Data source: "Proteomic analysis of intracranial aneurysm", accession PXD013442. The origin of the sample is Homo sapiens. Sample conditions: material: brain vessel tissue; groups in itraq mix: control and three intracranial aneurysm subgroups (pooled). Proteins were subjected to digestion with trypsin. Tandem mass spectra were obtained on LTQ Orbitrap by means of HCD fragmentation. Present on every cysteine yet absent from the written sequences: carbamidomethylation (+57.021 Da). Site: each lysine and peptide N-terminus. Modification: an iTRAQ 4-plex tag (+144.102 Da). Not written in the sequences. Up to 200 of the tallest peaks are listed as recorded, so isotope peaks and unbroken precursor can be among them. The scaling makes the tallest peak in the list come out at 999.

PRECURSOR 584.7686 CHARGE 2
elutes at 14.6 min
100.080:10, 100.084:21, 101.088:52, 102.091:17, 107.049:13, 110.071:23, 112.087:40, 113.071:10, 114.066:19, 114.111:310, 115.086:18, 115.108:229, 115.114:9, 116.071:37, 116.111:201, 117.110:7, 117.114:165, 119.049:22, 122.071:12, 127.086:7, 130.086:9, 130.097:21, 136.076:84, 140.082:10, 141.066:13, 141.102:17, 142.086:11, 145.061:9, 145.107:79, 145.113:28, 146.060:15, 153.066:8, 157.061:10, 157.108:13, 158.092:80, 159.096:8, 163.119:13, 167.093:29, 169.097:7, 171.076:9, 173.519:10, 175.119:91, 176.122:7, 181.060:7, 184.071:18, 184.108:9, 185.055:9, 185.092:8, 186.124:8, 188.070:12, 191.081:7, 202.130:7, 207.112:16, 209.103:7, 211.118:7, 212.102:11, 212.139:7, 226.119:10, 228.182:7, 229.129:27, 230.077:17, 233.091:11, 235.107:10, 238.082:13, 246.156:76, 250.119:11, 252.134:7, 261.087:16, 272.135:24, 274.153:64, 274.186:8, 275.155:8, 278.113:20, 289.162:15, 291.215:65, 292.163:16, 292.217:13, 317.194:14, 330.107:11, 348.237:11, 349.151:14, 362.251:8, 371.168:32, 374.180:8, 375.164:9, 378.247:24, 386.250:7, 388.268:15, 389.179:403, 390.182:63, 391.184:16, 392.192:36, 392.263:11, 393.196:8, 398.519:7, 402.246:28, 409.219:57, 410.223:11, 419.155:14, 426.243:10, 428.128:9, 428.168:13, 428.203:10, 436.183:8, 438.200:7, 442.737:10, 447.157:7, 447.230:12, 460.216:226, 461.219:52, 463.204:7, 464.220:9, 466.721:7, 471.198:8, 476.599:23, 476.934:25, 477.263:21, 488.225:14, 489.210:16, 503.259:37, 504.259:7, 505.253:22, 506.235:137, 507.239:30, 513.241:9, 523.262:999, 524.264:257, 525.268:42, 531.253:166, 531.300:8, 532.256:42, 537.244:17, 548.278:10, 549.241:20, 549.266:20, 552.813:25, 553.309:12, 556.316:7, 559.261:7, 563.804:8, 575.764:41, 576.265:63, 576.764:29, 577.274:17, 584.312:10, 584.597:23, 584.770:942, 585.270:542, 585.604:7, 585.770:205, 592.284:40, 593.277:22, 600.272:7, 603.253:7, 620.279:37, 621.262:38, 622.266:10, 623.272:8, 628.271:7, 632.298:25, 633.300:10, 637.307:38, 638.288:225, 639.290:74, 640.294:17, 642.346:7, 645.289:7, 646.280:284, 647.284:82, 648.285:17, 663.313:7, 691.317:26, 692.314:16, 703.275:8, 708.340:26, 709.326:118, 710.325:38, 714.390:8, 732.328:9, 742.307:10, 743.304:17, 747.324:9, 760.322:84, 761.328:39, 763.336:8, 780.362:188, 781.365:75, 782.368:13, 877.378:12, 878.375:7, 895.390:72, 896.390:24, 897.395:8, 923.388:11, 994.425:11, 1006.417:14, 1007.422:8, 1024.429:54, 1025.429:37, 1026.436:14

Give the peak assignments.
175.119 is y1 | 246.156 is y2 | 409.219 is y3 | 523.262 is y4 | 638.288 is y5 | 709.326 is y6 | 780.362 is y7 | 895.390 is y8 | 274.153 is b1 | 389.179 is b2 | 460.216 is b3 | 531.253 is b4 | 646.280 is b5 | 760.322 is b6 | 923.388 is b7 | 994.425 is b8 | 157.108 is y1-18 | 158.092 is y1-17 | 229.129 is y2-17 | 392.192 is y3-17 | 505.253 is y4-18 | 506.235 is y4-17 | 621.262 is y5-17 | 763.336 is y7-17 | 877.378 is y8-18 | 371.168 is b2-18 | 513.241 is b4-18 | 628.271 is b5-18 | 742.307 is b6-18 | 503.259 is a4 | 732.328 is a6 | 575.764 is p-18^2+ | 584.770 is p^2+ | 207.112 is internal YA-28 | 230.077 is internal N[+0.9840]N | 235.107 is internal YA | 250.119 is internal NY-28 | 278.113 is internal NY | 349.151 is internal NYA | 112.087 is imm. R-17 | 136.076 is imm. Y | 145.107 is cleaved tag | 114.111 is reporter ion | 115.108 is reporter ion | 115.114 is reporter ion | 116.111 is reporter ion | 117.110 is reporter ion | 117.114 is reporter ion | 159.096 is y1-17 isotope | 176.122 is y1 isotope | 275.155 is b1 isotope | 390.182 is b2 isotope | 391.184 is b2 2nd isotope | 393.196 is y3-17 isotope | 410.223 is y3 isotope | 461.219 is b3 isotope | 504.259 is a4 isotope | 507.239 is y4-17 isotope | 524.264 is y4 isotope | 525.268 is y4 2nd isotope | 532.256 is b4 isotope | 585.270 is p^2+ isotope | 585.770 is p^2+ 2nd isotope | 622.266 is y5-17 isotope | 623.272 is y5-17 2nd isotope | 639.290 is y5 isotope | 640.294 is y5 2nd isotope | 647.284 is b5 isotope | 648.285 is b5 2nd isotope | 710.325 is y6 isotope | 761.328 is b6 isotope | 781.365 is y7 isotope | 782.368 is y7 2nd isotope | 878.375 is y8-18 isotope | 896.390 is y8 isotope | 897.395 is y8 2nd isotope

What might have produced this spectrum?
EDAAN[+0.9840]NYAR
ID confidence: confident, 99%

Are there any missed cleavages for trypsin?
No.

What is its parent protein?
Tubulin alpha chain-like 3 (TUBAL3, A6NHL2), residues 104 to 112 (not unique: other genes encoding it, 6).

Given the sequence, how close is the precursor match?
Calculation gives m/z 584.7712, hence an error of -4.4 ppm.

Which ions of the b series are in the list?
b1, b2, b3, b4, b5, b6, b7 and b8.